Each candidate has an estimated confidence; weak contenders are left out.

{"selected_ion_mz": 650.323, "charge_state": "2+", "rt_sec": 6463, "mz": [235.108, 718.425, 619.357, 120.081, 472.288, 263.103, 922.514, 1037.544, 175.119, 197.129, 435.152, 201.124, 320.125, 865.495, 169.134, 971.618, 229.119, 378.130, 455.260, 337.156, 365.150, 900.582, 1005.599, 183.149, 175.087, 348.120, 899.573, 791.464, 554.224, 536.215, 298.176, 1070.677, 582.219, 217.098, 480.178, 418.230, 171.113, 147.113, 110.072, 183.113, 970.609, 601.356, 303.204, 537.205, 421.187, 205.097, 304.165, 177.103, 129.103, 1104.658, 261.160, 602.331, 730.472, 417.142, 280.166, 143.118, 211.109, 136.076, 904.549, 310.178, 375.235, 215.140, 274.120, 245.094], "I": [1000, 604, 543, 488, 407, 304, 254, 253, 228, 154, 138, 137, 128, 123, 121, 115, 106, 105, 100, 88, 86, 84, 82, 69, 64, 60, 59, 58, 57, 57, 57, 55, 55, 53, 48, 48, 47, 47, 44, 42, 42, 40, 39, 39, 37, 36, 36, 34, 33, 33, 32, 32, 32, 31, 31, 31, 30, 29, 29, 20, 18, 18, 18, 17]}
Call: DFDGFVFPSIR - firm
PTMs: none | Calculated monoisotopic mass: 1298.6295 Da | Matched intensity: 72% | Backbone bonds with an ion: 8 of 10 | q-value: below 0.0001 | Source protein: Glycosyl transferase, group 1 (Pden_3655, A1B878) | Neutral mass: 1298.631 Da | Order taken from the database: D1-F2, S9-I10
Peak assignments: F immonium (120.081), y1 (175.119), int. GF-CO (177.103), int. SI-H2O (183.113), int. SI (201.124), int. GF (205.097), a2 (235.108), b2-H2O (245.094), b2 (263.103), int. PSI-H2O (280.166), int. PSI (298.176), int. GFV (304.165), int. FDG (320.125), y3 (375.235), b3 (378.130), b4-H2O (417.142), b4 (435.152), y4-NH3 (455.260), y4 (472.288), a5 (554.224), b5 (582.219), y5-NH3 (602.331), y5 (619.357), y6 (718.425), y7 (865.495), y8 (922.514), y9 (1037.544)

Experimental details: Source organism: Paracoccus denitrificans PD1222. Sample details: strain: PD1222; material: cells; time: mid-exponential phase; extract: SDS lysate, tryptic peptides (SP3). The protein sample was treated with trypsin for digestion. Recorded on Q Exactive.